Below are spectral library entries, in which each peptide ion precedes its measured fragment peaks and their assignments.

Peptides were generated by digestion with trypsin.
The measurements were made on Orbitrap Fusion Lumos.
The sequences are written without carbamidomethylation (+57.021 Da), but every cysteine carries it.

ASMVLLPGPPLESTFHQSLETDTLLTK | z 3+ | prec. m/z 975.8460
[104.053,0.24] Imm-M
[127.086,0.06]
[129.102,0.11] y1-H2O
[147.112,0.14] y1
[155.081,0.27]
[185.128,0.06]
[199.180,0.06]
[203.121,0.09]
[213.160,0.12]
[219.080,0.09]
[227.174,0.08]
[231.116,0.16]
[248.160,0.30] y2
[252.134,0.13] int. PGP
[254.149,0.11]
[272.105,0.67] b3-H2O
[272.160,0.11]
[290.115,0.34] b3
[300.137,0.09] int. SMV-H2O
[308.196,0.09] int. PPL
[318.149,0.19] int. SMV
[344.201,0.07] int. MVL
[353.218,0.07]
[358.180,0.10]
[361.190,0.23] a4
[361.245,0.26] y3
[371.175,0.07] b4-H2O
[371.227,0.06]
[376.189,0.10]
[385.190,0.09]
[389.184,0.65] b4
[403.201,0.14]
[413.222,0.21]
[426.270,0.09]
[431.228,0.19] int. SMVL
[434.279,0.15]
[437.239,0.15] int. PPLE
[457.246,0.25]
[462.271,0.12] int. PGPPL
[474.267,0.23]
[474.339,0.05]
[484.258,0.22] b5-H2O
[498.275,0.06]
[502.268,0.42] b5
[516.287,0.06]
[526.305,0.10]
[544.313,0.06]
[545.311,0.07]
[570.333,0.07]
[575.376,0.18] y5
[591.313,0.22] int. PGPPLE
[597.343,0.05] b6-H2O
[679.341,0.07]
[683.835,0.06]
[690.399,0.06] y6
[791.872,0.11]
[811.378,0.19]
[833.388,0.26]
[898.935,0.07]
[899.450,0.06]
[909.444,0.09]
[920.465,0.10]
[953.469,0.06]
[961.973,0.08]
[962.494,0.05]
[1030.526,0.13] y18^2+
[1031.013,0.06]
[1033.555,0.06]
[1037.501,0.05]
[1038.519,0.06]
[1063.519,0.13]
[1070.045,0.07] y19-H2O^2+
[1083.035,0.06]
[1091.548,0.09]
[1108.564,0.13]
[1120.604,0.23] y10
[1146.494,0.07]
[1156.105,0.36] y21^2+
[1156.593,0.69]
[1191.580,0.15]
[1206.574,0.14]
[1248.636,0.07]
[1249.680,0.05]
[1277.593,0.15]
[1385.729,0.13] y12
[1386.704,0.07]
[1477.727,0.09]
[1520.736,0.27]
[1683.788,0.16]
[1720.864,0.13] y15
[1736.802,0.28]
[1794.855,0.12]
[1819.852,0.58]
[1837.857,0.26]
[1932.931,0.28]
[2064.024,0.13]
[2157.096,1.00] y19
[2214.125,0.27] y20
[2293.153,0.19] y21-H2O
[2312.152,0.52]
Chance of being right: 0.99

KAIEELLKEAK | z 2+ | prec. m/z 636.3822
[101.071,0.02]
[101.107,0.06] a1
[102.055,0.03] Imm-E
[110.071,0.12]
[120.080,0.02]
[129.102,0.72] y1-H2O
[130.086,0.07] y1-NH3
[136.076,0.02]
[147.113,0.14] y1
[155.118,0.08]
[157.133,0.03]
[182.129,0.06] b2-H2O
[183.113,0.08] b2-NH3
[185.128,0.04]
[186.123,0.08]
[187.108,0.02]
[197.165,0.07]
[200.139,0.12] b2
[204.134,0.41]
[231.096,0.03]
[233.165,0.02]
[235.119,0.03]
[242.151,0.02]
[243.133,0.04]
[256.163,0.02]
[271.177,0.02]
[284.124,0.02]
[285.226,0.02] a3
[295.212,0.08] b3-H2O
[296.194,0.04] b3-NH3
[302.134,0.02]
[303.202,0.28]
[313.223,0.11] b3
[344.181,0.07]
[356.216,0.04] int. ELL
[356.266,0.03]
[384.261,0.11]
[397.206,0.03]
[414.233,0.07]
[415.219,0.09]
[432.245,0.21]
[457.259,0.04]
[467.297,0.02]
[485.324,0.02]
[486.252,0.03]
[500.310,0.03]
[510.291,0.04]
[528.305,0.10] y9-NH3^2+
[545.330,0.13]
[556.225,0.02]
[565.237,0.02]
[574.237,0.03]
[581.334,0.04]
[586.303,0.04]
[591.263,0.03]
[599.339,0.06]
[614.350,0.08]
[623.375,0.02]
[639.328,0.02]
[641.388,0.03]
[643.331,0.02]
[657.343,0.06]
[658.417,0.11]
[685.373,0.02]
[694.410,0.02]
[699.439,0.03]
[702.294,0.10]
[709.427,0.02]
[710.416,0.03]
[712.426,0.04]
[727.434,0.20]
[738.403,0.02]
[752.419,0.02]
[756.411,0.05]
[770.430,0.06]
[787.388,0.02]
[787.455,0.10]
[790.454,0.02]
[812.522,0.02]
[815.383,0.04]
[822.502,0.02]
[823.465,0.02]
[840.519,0.11]
[841.510,0.06]
[869.494,0.04]
[888.504,0.29]
[941.553,0.03]
[942.541,0.02]
[951.549,0.02]
[952.546,0.02]
[959.539,0.37] y8
[969.562,0.25]
[1054.615,0.03] b9
[1068.628,0.08]
[1072.623,0.35] y9
[1125.652,0.04] b10
[1143.660,0.30] y10
[1181.623,0.05]
[1253.740,0.20]
[1271.754,1.00] parent
Chance of being right: 0.98

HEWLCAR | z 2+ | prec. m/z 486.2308
[110.071,0.83] Imm-H
[112.087,0.01] Imm-R-NH3
[116.070,0.01]
[120.080,0.02]
[129.102,0.40]
[130.086,0.02]
[133.043,0.03] Imm-C(cam)
[138.066,0.03]
[143.081,0.06]
[147.112,0.03]
[156.076,0.01]
[157.133,0.02]
[158.092,0.03] y1-NH3
[175.119,0.13] y1
[176.081,0.02]
[178.215,0.01]
[185.128,0.01]
[191.085,0.04]
[194.092,0.04]
[197.127,0.01]
[199.106,0.01]
[204.078,0.03] int. CA-CO
[212.102,0.01]
[221.103,0.08]
[222.086,0.02]
[226.118,0.02]
[229.130,0.02] y2-NH3
[232.074,0.02] int. CA
[239.113,0.29] a2
[242.186,0.03]
[244.128,0.01]
[246.155,0.03] y2
[249.098,0.15] b2-H2O
[250.082,0.02]
[267.108,0.39] b2
[272.122,0.07]
[298.117,0.01] int. EW-H2O
[300.169,0.01] int. WL
[306.120,0.05]
[307.696,0.01]
[316.129,0.02] int. EW
[325.187,0.02]
[357.213,0.03]
[358.216,0.05]
[389.159,0.10] y3-NH3
[406.185,0.09] y3
[411.200,0.01]
[420.744,0.02]
[428.757,0.01]
[435.178,0.06] b3-H2O
[453.188,0.04] b3
[460.199,0.02] int. WLC
[477.224,0.03] parent-H2O^2+
[477.719,0.02] parent-NH3^2+
[502.243,0.03] y4-NH3
[519.270,0.19] y4
[566.269,0.02] b4
[596.352,0.02]
[612.383,0.11]
[613.384,0.28]
[614.389,0.39]
[638.348,0.01]
[655.308,0.01]
[671.304,0.01]
[688.322,0.05] y5-NH3
[705.349,1.00] y5
[727.408,0.02]
[728.411,0.09]
[729.412,0.18]
[743.381,0.02]
[752.393,0.04]
[786.412,0.08]
[816.381,0.04] y6-H2O
[817.368,0.03] y6-NH3
[834.391,0.84] y6
[844.373,0.01]
[857.513,0.10]
[935.429,0.10]
[971.448,0.37] parent
Chance of being right: 0.99